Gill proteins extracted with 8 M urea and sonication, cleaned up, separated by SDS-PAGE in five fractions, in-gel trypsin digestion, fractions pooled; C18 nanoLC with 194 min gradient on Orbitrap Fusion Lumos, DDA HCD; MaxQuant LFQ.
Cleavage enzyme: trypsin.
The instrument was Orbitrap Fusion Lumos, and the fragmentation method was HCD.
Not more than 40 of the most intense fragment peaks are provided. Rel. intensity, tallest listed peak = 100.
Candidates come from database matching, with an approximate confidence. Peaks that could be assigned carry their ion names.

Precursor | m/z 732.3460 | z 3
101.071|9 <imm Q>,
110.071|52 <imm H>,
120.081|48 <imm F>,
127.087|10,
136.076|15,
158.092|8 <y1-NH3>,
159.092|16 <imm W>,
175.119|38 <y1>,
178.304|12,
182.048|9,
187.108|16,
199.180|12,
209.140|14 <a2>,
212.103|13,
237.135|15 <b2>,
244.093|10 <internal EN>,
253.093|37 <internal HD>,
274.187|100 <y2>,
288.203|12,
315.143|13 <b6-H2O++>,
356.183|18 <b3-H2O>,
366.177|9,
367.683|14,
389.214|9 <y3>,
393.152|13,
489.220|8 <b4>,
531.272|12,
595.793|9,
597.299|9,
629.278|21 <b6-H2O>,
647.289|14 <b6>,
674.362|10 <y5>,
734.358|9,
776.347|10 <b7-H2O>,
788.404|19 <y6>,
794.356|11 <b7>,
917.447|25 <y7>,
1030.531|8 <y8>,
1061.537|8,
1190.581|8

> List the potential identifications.
HVHDGTFQENIENWVDVR (99%)

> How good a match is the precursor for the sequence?
A theoretical m/z of 732.3470 puts the error at -1.4 ppm.